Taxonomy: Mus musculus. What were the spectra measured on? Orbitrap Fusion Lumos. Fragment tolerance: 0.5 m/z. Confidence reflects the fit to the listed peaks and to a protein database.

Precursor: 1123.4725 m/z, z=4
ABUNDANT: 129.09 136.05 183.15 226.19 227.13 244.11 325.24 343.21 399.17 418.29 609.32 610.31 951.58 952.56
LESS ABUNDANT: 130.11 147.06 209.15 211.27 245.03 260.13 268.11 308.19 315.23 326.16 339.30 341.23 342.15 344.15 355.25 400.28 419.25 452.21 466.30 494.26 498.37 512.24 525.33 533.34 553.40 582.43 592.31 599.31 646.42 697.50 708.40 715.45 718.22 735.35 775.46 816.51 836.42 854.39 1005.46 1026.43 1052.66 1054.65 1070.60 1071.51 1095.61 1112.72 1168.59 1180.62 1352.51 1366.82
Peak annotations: 129.09 = y1-H2O+, 136.05 = immonium Y, 147.06 = y1+, 226.19 = b2-H2O+, 244.11 = b2+, 260.13 = y2+, 315.23 = a3+, 325.24 = b3-H2O+, 343.21 = b3+, 418.29 = y4+, 419.25 = y4+ M+1, 533.34 = y5+, 553.40 = b5+, 582.43 = a6+, 592.31 = b6-H2O+, 646.42 = y6+, 715.45 = y7-H3PO4+, 775.46 = b14++, 816.51 = y8-H3PO4+, 836.42 = b8+, 951.58 = b9+, 952.56 = b9+ M+1, 1054.65 = y19-H3PO4++, 1168.59 = y11-H3PO4+
First choice: KDVPLGPEDPKEEDGSFDYS(ph)DEDNKPLQGS(ph)QTS(ph)LDGTIK (confidence 25%) / KDVPLGPEDPKEEDGS(ph)FDYSDEDNKPLQGS(ph)QTS(ph)LDGTIK (confidence 20%) / KDVPLGPEDPKEEDGSFDYS(ph)DEDNKPLQGS(ph)QT(ph)SLDGTIK (confidence 5%) / KDVPLGPEDPKEEDGSFDY(ph)SDEDNKPLQGS(ph)QTS(ph)LDGTIK (confidence 5%) / anything else (confidence 45%)
These differ only in where the modification sits.